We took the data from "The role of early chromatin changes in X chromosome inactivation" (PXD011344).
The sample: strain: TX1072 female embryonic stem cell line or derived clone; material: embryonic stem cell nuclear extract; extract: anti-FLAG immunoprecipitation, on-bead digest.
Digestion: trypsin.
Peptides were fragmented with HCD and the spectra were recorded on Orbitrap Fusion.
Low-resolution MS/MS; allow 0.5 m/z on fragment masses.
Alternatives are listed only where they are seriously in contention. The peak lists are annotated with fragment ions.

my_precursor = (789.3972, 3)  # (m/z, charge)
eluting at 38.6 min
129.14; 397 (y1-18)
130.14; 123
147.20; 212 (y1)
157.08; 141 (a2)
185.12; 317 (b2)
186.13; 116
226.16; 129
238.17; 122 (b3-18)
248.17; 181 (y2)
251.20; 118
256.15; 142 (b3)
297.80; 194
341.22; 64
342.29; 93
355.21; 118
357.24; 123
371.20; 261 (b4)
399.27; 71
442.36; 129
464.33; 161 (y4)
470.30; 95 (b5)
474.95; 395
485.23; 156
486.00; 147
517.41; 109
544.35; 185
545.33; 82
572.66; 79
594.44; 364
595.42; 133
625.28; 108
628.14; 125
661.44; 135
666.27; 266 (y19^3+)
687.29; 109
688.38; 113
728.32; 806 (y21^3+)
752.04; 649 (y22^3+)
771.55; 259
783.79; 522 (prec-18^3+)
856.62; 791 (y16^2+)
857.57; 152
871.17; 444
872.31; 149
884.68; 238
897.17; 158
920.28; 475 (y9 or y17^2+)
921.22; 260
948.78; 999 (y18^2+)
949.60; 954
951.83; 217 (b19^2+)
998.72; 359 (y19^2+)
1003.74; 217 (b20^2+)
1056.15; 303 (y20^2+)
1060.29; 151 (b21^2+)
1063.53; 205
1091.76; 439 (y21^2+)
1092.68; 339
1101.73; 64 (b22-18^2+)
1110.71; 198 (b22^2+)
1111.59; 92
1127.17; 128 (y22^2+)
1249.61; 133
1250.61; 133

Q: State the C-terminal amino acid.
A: Lysine, symbol K.

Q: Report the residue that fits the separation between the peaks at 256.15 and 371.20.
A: The interval measures 115.05 and matches aspartate (D), residue mass 115.03.

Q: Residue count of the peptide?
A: Residue count: 23.

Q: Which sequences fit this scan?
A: LAADVGKGSSQREFNGLGDCLTK, probability 99%